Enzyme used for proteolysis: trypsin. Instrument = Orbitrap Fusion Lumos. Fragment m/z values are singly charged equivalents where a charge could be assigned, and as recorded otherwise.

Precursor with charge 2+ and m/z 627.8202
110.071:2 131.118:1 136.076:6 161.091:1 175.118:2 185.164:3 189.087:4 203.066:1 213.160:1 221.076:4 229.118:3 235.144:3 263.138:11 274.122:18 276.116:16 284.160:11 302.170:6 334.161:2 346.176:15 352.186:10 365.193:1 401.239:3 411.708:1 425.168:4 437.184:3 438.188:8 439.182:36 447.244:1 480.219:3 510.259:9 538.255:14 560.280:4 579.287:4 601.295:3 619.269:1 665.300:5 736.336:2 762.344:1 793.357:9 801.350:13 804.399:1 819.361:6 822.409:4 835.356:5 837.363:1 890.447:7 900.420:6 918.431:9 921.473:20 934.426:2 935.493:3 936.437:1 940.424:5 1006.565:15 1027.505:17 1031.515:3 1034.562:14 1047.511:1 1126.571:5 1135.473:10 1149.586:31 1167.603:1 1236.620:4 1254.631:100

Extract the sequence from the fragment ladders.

For the precursor at m/z 627.8202 in charge state 2+, the neutral mass is 1253.626 Da.

y ladder, starting at 19.018 for water plus a proton, read from the C-terminus:
y2 221.076: +202.058 = possibly A + M, or C + V, or D + S
y3 334.161: +113.085 = L/I
y(n) 890.447: +556.286 = a gap (residues unknown)
y(n) 1027.505: +137.058 = H
y(n) 1126.571: +99.066 = V
Intact peptide (MH+) less the final y ion: 128.06 = possibly Q, or A + G

b series read N-terminus first; origin at a proton (1.007):
b(n) 365.193: +364.186 = a gap (residues unknown)
b(n) 480.219: +115.026 = D
b(n) 579.287: +99.068 = V
b(n) 822.409: +243.122 = possibly D + K, or R + S
b(n) 921.473: +99.064 = V
b(n) 1034.562: +113.089 = L/I
b(n) 1149.586: +115.024 = D
Final b -> MH+ less water: 87.04 = S

Putting the steps together: [128.06]VHDV[243.122]VLDS. This is not a full sequence. Leu and Ile weigh the same, so both are written L.

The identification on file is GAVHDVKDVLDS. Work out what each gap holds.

128.06 = GA (calculated 128.059)
243.122 = KD (calculated 243.122)
Calculated mass 1253.625 Da; observed 1253.626 Da.

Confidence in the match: 99%
Matched peaks:
ion	m/z
y2	221.076
y3	334.161
y8	890.447
y9	1027.505
y10	1126.571
b4	365.193
b5	480.219
b6	579.287
b8	822.409
b8 2+	411.708
b9	921.473
b10	1034.562
b11	1149.586
y2-H2O	203.066
b8-H2O	804.399
a10	1006.565
precursor	1254.631
imm H	110.071